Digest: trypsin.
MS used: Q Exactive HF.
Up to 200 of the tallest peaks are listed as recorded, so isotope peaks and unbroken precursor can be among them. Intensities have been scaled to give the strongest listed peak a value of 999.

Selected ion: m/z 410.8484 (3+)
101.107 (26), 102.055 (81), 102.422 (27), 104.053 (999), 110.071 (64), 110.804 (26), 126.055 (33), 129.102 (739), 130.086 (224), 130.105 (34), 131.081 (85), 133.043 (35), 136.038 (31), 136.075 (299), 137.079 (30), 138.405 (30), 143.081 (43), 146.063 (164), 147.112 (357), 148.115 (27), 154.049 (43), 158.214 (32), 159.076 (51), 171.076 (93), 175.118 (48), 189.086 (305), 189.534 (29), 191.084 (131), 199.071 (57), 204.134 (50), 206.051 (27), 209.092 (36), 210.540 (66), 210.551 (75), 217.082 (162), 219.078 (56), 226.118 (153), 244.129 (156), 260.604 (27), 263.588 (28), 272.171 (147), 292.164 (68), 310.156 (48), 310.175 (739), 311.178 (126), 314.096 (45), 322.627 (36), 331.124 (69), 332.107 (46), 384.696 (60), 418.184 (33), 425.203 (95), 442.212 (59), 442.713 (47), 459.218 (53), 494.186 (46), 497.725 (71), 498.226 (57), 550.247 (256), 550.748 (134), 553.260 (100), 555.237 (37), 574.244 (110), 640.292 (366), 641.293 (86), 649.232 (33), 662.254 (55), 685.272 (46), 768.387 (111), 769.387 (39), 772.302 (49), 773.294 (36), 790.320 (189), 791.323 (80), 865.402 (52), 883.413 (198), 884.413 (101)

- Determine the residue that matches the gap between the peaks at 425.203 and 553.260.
  The match is glutamine (Q): gap 128.057, residue mass 128.059.

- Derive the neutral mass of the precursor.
  By the relation M = (m/z − 1.00728) × 3, M is 1229.523 Da.

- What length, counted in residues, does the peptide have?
  10 residues.

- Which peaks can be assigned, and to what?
  101.11 [imm. K]; 102.06 [imm. E]; 104.05 [imm. M]; 129.10 [y1-H2O]; 130.09 [y1-NH3]; 130.11 [y1-H2O iso1]; 136.08 [imm. Y]; 137.08 [imm. Y iso1]; 147.11 [y1]; 148.12 [y1 iso1]; 189.09 [internal SE-CO]; 191.08 [a2]; 199.07 [internal SE-H2O]; 217.08 [internal SE]; 219.08 [b2]; 244.13 [internal DK]; 292.16 [y2-H2O]; 310.18 [y2]; 311.18 [y2 iso1]; 314.10 [internal SED-H2O]; 331.12 [b6-NH3++]; 332.11 [internal SED]; 384.70 [y6++]; 425.20 [y3]; 442.21 [y7++]; 442.71 [y7++ iso1]; 459.22 [internal DKSQ]; 494.19 [internal SQDY]; 497.73 [y8-H2O++]; 498.23 [y8-H2O++ iso1]; 550.25 [y9++]; 550.75 [y9++ iso1]; 553.26 [y4]; 640.29 [y5]; 641.29 [y5 iso1]; 768.39 [y6]; 769.39 [y6 iso1]; 865.40 [y7-H2O]; 883.41 [y7]; 884.41 [y7 iso1]

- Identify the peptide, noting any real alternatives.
    MSEDKSQDYK, 99%

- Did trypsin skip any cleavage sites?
  1 missed: after K5.

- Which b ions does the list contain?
  b2.